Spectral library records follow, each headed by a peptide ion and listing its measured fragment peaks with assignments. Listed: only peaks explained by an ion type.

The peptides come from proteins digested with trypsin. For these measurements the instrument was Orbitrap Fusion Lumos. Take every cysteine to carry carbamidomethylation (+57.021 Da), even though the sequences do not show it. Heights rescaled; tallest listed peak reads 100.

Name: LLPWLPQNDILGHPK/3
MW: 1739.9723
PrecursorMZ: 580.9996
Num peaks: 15
147.113 71 y1
159.091 40 immonium W
199.180 90 a2
227.175 29 b2
244.166 58 y2
308.172 17 int LGH
397.224 59 int LPW
438.246 31 y4
455.190 25 int PQND
551.329 72 y5
559.801 41 y10^2
616.346 15 y11^2
664.415 15 y6
893.486 18 y8
1118.597 100 y10
How sure: 99%